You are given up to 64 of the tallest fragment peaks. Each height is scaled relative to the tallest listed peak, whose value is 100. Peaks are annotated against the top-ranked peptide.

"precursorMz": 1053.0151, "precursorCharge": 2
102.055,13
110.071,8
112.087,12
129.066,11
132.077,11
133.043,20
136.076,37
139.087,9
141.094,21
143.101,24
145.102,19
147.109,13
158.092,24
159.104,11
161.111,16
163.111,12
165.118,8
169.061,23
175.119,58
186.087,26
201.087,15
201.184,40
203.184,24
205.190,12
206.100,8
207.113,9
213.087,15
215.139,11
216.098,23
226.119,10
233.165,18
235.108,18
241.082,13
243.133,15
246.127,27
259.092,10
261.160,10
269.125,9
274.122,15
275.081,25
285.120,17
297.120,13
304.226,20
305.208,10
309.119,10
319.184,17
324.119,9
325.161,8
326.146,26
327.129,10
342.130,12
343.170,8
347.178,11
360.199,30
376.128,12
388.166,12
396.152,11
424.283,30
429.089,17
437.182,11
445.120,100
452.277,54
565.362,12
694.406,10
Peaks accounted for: 102.06 [immonium E]; 112.09 [immonium R-NH3]; 133.04 [immonium C(cam)]; 136.08 [immonium Y]; 158.09 [y1-NH3]; 175.12 [y1]; 305.21 [whole tag]; 343.17 [y3-NH3]; 360.20 [y3]; 376.13 [int TNC[Carbamidomethyl]]; 388.17 [int NC[Carbamidomethyl]L]; 424.28 [a1]; 437.18 [int C[Carbamidomethyl]LY]; 452.28 [b1]; 565.36 [b2]; 694.41 [b3]
Peptide matches: {"[iTRAQ8plex]-FLEETNC[Carbamidomethyl]LYAAEGQR": 0.90}
Modified residues: an iTRAQ 8-plex tag on the N-terminus and carbamidomethylation on C7
Formula: C84[13C]7H141N24[15N]O30S
Error: -2.2 ppm
Backbone bonds with an ion: 5 of 14
Source protein: Cullin-4A (Cul4a, B2RYJ3)
Location: 235-249
Residues whose order the peaks leave open: E4-E12, G13-Q14

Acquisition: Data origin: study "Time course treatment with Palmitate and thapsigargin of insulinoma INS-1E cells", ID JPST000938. Species: Rattus rattus. Sample conditions: material: INS-1E insulinoma cells; strain: INS-1E. The proteins were cleaved with trypsin. Which instrument and fragmentation? LTQ Orbitrap Velos and HCD.